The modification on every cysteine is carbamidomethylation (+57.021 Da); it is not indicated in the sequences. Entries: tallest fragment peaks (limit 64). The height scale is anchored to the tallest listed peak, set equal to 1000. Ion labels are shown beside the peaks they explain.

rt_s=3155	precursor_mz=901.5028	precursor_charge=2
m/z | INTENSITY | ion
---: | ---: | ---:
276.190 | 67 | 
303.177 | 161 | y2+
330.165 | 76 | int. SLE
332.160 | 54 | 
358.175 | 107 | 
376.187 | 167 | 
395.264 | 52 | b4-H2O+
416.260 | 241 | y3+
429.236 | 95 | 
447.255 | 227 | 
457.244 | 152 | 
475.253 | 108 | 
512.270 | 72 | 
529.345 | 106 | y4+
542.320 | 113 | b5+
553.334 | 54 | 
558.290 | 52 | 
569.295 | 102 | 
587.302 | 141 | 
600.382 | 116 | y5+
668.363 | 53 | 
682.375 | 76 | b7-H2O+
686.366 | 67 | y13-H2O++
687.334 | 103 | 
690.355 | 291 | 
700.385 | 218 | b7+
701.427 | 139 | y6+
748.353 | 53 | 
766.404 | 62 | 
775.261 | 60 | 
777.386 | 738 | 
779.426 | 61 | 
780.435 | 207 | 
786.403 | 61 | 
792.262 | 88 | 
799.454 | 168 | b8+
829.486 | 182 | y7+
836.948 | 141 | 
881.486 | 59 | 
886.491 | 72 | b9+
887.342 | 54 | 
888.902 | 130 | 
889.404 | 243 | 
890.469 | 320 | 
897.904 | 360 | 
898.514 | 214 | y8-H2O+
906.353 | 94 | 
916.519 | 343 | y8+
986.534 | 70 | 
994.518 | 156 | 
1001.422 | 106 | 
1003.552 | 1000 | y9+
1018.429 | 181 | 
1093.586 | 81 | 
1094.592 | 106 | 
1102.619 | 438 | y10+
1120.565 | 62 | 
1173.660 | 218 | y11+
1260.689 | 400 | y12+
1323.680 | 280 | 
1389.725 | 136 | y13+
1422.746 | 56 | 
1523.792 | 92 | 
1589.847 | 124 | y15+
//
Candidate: VISLESAVSSQTALIQR (high, 99%)
Formula: C77H136N22O27
Calculated mass: 1800.9945 Da
Intensity explained: 45%
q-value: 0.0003
Order taken from the database: V1-I2, S3-L4, Q16-R17

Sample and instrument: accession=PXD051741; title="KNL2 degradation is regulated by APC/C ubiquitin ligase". The sample under study is from Arabidopsis thaliana. Sample details: extract: IgG bead affinity purification, in-gel tryptic digest. Protein digestion was performed with trypsin. Run on maXis.